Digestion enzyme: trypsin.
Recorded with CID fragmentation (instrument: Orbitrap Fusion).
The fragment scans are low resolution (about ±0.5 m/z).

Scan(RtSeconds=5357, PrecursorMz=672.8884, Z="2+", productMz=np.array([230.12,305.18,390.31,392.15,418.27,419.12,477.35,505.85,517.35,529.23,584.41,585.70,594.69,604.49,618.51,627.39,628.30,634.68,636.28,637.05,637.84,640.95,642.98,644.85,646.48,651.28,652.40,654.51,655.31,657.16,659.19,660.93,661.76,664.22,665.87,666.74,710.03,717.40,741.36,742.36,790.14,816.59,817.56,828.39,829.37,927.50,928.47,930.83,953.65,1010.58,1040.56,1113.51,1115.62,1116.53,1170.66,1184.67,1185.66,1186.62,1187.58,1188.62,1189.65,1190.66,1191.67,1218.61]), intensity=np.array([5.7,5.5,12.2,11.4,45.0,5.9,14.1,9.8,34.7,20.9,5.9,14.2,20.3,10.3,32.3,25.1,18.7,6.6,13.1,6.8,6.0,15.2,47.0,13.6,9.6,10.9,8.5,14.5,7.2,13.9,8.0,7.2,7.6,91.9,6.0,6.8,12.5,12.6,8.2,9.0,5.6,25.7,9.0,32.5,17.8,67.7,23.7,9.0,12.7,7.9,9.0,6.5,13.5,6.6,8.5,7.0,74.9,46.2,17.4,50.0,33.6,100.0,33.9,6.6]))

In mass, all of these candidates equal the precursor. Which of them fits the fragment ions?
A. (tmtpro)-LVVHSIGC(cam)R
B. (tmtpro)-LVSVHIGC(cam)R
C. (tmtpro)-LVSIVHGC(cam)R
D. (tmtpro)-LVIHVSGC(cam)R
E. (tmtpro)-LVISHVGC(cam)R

Option C.

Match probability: 99%
Interpreted peaks:
390.31: a1
392.15: y3
418.27: b1
419.12: b1 M+1
477.35: b6^2
505.85: b7^2
517.35: b2
529.23: y4
604.49: b3
628.30: y5
664.22: parent-18^2
717.40: b4
741.36: y6
816.59: b5
817.56: b5 M+1
828.39: y7
829.37: y7 M+1
927.50: y8
928.47: y8 M+1
953.65: b6
1010.58: b7
1170.66: b8